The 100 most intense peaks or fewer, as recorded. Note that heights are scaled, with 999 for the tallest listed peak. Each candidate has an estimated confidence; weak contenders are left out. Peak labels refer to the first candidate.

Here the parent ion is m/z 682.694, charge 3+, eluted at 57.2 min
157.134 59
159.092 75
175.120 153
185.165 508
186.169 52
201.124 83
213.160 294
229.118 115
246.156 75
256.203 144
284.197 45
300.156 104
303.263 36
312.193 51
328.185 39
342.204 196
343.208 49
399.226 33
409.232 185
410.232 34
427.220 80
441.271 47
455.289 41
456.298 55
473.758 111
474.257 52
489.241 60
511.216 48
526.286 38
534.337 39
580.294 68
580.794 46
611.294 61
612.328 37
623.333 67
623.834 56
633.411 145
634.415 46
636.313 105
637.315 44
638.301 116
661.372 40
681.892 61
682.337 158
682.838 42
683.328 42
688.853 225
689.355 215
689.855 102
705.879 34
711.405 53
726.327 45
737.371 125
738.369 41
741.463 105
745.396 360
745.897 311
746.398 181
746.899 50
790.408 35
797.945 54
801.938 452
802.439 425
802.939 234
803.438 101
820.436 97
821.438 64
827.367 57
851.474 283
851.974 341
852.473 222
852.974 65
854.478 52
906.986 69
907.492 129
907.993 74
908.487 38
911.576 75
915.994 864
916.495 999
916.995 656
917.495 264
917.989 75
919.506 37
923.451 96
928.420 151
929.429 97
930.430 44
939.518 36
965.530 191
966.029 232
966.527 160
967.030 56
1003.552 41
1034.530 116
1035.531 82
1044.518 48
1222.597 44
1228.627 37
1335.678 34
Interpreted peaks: 157.134 a1, 159.092 imm(W), 175.120 y1, 256.203 a2, 284.197 b2, 409.232 y3, 410.232 y3 isotope, 612.328 b5, 638.301 y5, 711.405 b6, 737.371 y6, 738.369 y6 isotope, 923.451 y7, 939.518 b8, 1222.597 y9, 1335.678 y10
Proposed sequence: K[+56.0262]VQEAVLDK[+56.0262]WVNDPHR
Est. probability: 0.90
Modifications: propionylation on K1 and propionylation on K9 | Calculated monoisotopic mass: 2045.0694 Da | Share of listed intensity explained: 10% | Bonds covered: 10 of 15 | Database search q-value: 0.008 | Protein: Golgi phosphoprotein 3 (GOLPH3, Q9H4A6) | Position in protein: 216-231 | Taxon: Homo sapiens | Residues whose order the peaks leave open: K1-V2, Q3-A5, N12-D13, P14-H15

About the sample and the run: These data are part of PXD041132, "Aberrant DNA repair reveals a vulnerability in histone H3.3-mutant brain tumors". The sample material stems from Homo sapiens. Sample details: strain: U2OS; material: cells (histone gel bands from total extract). Digestion of the proteins employed trypsin. Spectra were acquired by HCD fragmentation; the instrument was Q Exactive HF.